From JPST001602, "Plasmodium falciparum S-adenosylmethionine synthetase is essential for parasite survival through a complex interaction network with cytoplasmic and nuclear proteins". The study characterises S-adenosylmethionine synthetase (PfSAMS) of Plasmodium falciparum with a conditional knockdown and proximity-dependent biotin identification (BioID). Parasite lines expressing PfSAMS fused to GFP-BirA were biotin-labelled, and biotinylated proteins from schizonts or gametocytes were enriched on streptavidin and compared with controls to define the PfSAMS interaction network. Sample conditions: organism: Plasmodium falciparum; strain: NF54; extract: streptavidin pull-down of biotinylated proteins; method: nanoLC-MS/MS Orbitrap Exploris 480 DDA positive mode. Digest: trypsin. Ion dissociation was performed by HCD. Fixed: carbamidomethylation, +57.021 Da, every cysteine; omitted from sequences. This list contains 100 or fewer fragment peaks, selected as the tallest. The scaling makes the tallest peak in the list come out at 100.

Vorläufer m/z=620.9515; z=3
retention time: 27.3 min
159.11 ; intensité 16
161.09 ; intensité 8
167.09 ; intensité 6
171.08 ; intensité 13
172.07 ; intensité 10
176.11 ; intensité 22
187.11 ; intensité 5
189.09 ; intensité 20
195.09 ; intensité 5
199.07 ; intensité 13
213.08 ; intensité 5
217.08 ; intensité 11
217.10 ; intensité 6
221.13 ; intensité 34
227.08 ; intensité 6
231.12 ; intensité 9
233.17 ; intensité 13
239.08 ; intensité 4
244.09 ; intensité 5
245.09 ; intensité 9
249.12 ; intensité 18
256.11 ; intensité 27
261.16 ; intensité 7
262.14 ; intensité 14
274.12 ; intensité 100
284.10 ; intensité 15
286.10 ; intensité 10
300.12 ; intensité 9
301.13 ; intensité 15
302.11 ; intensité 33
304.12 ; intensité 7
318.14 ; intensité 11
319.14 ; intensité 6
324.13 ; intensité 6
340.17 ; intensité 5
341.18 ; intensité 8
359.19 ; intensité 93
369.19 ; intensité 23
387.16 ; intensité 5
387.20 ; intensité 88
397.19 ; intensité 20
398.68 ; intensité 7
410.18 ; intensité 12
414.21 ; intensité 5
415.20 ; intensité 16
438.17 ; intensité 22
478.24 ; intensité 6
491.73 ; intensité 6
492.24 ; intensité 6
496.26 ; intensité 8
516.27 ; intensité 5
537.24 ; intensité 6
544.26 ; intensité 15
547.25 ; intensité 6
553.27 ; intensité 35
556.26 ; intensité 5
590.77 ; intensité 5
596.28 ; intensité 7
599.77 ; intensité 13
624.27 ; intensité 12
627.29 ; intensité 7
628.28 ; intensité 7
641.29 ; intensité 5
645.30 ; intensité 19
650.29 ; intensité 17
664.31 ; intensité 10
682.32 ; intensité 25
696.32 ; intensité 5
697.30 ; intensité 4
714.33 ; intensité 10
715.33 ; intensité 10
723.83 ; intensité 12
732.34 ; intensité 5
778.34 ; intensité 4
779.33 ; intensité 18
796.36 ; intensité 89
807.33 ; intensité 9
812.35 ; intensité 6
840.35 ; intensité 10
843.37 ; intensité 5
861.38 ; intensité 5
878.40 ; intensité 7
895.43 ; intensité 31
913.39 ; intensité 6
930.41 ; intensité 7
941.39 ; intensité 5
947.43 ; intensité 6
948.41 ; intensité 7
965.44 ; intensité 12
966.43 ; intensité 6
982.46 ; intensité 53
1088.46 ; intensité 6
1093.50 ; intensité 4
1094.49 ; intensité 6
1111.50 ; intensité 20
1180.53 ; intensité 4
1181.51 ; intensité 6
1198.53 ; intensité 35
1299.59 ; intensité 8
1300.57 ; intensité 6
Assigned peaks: no assignments
Rank 1: no reliable match
Precursor neutral mass: 1859.833 Da